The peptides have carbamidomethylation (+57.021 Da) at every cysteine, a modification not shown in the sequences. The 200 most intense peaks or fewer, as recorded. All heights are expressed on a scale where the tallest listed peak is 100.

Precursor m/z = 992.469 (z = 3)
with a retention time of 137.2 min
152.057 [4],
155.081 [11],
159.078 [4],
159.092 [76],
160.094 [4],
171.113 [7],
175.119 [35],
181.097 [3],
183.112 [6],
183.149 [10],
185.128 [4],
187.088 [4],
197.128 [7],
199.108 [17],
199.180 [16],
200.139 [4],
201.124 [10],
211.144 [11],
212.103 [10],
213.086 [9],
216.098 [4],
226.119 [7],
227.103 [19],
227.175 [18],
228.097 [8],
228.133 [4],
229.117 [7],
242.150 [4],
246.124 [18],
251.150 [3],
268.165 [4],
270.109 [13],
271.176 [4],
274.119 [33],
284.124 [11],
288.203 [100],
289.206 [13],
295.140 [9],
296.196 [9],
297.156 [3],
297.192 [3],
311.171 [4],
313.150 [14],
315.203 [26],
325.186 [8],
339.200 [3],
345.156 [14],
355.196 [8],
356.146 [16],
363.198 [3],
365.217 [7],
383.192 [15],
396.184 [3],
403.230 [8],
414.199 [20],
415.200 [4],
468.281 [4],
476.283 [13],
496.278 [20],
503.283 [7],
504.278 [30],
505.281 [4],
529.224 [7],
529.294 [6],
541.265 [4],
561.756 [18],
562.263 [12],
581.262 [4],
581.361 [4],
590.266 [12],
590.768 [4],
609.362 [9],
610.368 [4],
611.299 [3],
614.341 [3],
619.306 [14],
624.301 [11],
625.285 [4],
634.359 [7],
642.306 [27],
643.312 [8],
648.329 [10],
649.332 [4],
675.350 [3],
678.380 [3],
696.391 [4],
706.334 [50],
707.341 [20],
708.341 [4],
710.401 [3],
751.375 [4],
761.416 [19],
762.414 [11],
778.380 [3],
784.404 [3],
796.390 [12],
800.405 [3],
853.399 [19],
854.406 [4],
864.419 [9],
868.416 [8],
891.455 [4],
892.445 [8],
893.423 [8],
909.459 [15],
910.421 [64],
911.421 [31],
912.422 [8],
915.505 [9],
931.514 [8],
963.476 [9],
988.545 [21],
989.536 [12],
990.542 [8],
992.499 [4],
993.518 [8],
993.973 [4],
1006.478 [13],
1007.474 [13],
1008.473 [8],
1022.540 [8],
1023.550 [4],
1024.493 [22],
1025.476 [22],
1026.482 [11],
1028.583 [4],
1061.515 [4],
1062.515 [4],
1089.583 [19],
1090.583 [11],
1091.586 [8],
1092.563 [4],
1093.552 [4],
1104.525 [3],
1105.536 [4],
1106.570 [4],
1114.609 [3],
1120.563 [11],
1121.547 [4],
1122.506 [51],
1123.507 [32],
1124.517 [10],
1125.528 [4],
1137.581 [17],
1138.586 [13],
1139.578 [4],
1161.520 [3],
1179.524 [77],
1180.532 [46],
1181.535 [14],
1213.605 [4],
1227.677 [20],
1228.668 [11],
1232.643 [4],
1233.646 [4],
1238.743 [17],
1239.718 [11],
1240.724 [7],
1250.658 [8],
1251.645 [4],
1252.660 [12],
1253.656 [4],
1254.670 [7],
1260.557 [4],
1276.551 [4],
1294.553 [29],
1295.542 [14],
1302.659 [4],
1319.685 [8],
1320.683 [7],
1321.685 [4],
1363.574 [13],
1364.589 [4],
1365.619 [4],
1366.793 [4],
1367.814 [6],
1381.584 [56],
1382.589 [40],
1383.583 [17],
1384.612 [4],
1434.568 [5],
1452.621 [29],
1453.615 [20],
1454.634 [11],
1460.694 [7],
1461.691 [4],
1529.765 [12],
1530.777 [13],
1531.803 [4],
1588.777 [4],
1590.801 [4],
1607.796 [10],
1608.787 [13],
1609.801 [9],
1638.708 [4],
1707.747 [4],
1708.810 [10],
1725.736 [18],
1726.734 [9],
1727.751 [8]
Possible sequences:
1. IDPTNTPEGVLISWASDGPDGFSDTDLR: 0.99
Formula: C129H195N33O48; Matched intensity: 63%; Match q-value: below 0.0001; Order taken from the database: I1-D2, P3-N5, P7-V10, P19-D20
Marked peaks:
  155.081 int GP
  159.092 imm W
  160.094 imm W iso1
  171.113 int PT-CO
  175.119 y1
  181.097 int PT-H2O
  199.108 int PT
  201.124 a2
  213.086 int DP
  216.098 int TN
  227.103 int PE
  229.117 b2
  246.124 int SW-CO
  270.109 int DGP
  271.176 y2-NH3
  274.119 int SW
  284.124 int PEG
  288.203 y2
  289.206 y2 iso1
  295.140 int PTN-H2O
  313.150 int PTN
  345.156 y6-NH3²⁺
  383.192 int PEGV
  403.230 y3
  414.199 int PTNT
  415.200 int PTNT iso1
  496.278 int PEGVL
  504.278 y4
  505.281 y4 iso1
  541.265 b5
  561.756 y10²⁺
  562.263 y10²⁺ iso1
  581.262 y11-H2O²⁺
  590.266 y11²⁺
  590.768 y11²⁺ iso1
  609.362 int PEGVLI
  610.368 int PEGVLI iso1
  619.306 y5
  624.301 b6-H2O
  625.285 b6-NH3
  642.306 b6
  643.312 b6 iso1
  706.334 y6
  707.341 y6 iso1
  708.341 y6 iso2
  853.399 y7
  854.406 y7 iso1
  910.421 y8
  911.421 y8 iso1
  912.422 y8 iso2
  1006.478 b10-H2O
  1007.474 b10-H2O iso1
  1008.473 b10-H2O iso2
  1024.493 b10
  1120.563 b11-NH3
  1122.506 y10
  1123.507 y10 iso1
  1124.517 y10 iso2
  1125.528 y10 iso3
  1137.581 b11
  1138.586 b11 iso1
  1161.520 y11-H2O
  1179.524 y11
  1180.532 y11 iso1
  1181.535 y11 iso2
  1232.643 b12-H2O
  1233.646 b12-NH3
  1250.658 b12
  1276.551 y12-H2O
  1294.553 y12
  1319.685 b13-H2O
  1320.683 b13-H2O iso1
  1321.685 b13-H2O iso2
  1363.574 y13-H2O
  1364.589 y13-H2O iso1
  1365.619 y26-NH3²⁺
  1381.584 y13
  1382.589 y13 iso1
  1383.583 y13 iso2
  1452.621 y14
  1453.615 y14 iso1
  1638.708 y15
  1725.736 y16
  1726.734 y16 iso1
  1727.751 y16 iso2
Likely interfering peptide: LLEPIMKVEVITPEEYTGGIIGDLTSR, 3+, precursor 991.87. Ions: b2 227.175, y3 363.198, y4 476.283, y6 648.329, y7 761.416, y9 931.514, y10 988.545, y11 1089.583, y12 1252.660, b12 1366.793, y15 1607.796

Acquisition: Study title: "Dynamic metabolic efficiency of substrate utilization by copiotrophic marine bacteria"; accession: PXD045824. Organisms in this study: Alteromonas macleodii and Ruegeria pomeroyi DSS-3. Experimental condition: strain: DSS-3; material: cells; medium: glucose + acetate. The proteins underwent trypsin digestion. Instrument | Orbitrap Fusion.